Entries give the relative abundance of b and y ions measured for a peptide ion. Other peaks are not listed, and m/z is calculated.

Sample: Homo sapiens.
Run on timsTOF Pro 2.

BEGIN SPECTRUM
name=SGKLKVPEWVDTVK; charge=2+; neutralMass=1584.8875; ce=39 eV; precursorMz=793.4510
mass/charge  Rel. Int.    label
--------------------------------------
386.240      100          b4
514.335      66           b5
613.403      76           b6
710.456      65           b7
747.404      72           y6
973.499      64           y8
1025.578     40           b9
1072.567     98           y9
1124.646     30           b10
1200.662     87           y10
1313.746     37           y11
END SPECTRUM

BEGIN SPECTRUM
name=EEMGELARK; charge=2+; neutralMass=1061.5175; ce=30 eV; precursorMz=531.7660
mass/charge  Rel. Int.    label
--------------------------------------
259.092      88           b2
303.214      77           y2
487.335      100          y4
616.378      84           y5
673.399      68           y6
804.440      62           y7
933.482      58           y8
END SPECTRUM

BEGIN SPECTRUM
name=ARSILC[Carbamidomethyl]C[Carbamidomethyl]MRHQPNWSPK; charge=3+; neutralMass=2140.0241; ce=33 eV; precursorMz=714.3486
mass/charge  Rel. Int.    label
--------------------------------------
244.166      46           y2
331.198      63           y3
517.277      45           y4
574.778      63           b9 2+
643.307      67           b10 2+
701.376      55           b6
707.337      23           b11 2+
728.373      38           y6
800.850      59           y12 2+
812.885      36           b13 2+
856.431      61           y7
905.924      35           b14 2+
949.440      45           b15 2+
993.490      34           y8
997.967      100          b16 2+
END SPECTRUM